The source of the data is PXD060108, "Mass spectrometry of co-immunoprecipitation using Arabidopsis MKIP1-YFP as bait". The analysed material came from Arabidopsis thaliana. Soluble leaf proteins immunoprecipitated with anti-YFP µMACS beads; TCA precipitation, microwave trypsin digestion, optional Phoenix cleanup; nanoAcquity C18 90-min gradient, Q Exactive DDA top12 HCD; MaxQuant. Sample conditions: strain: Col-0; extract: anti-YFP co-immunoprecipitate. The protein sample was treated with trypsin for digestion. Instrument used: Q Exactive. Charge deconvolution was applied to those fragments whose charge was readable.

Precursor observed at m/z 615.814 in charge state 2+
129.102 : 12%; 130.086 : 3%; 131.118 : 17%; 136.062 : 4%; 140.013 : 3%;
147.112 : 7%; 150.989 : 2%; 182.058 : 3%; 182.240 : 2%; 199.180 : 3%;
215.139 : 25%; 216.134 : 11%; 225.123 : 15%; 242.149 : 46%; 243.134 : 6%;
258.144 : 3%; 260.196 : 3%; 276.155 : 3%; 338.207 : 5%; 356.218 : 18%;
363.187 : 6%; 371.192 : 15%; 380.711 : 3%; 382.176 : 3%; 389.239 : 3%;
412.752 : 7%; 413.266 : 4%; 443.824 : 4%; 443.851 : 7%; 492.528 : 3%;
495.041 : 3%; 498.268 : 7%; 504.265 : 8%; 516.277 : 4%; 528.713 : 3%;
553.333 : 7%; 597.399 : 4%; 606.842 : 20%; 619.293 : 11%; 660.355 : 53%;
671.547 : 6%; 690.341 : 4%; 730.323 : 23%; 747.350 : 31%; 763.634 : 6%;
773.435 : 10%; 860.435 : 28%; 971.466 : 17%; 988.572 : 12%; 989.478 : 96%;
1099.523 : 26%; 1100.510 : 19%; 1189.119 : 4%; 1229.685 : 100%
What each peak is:
y1 +K	147.112
y2 +E	276.155
y3 +L	389.239
y4 +D	504.265
y5 +D	619.293
y6 +Q	747.350
y7 +I	860.435
y8 +E	989.478
b2 +LQ	242.149
b3 +E	371.192
y1-H2O	129.102
y1-NH3	130.086
y2-H2O	258.144
y6-NH3	730.323
y8-H2O	971.466
y9-H2O	1099.523
y9-NH3	1100.510
b2-NH3	225.123
internal EI-CO	215.139
internal EI	243.134
Matches:
1. LQEIQDDLEK [99%]
PTMs: none | Theoretical neutral mass: 1229.6139 Da | Intensity explained: 53% | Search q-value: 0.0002 | Observed mass: 1229.613 Da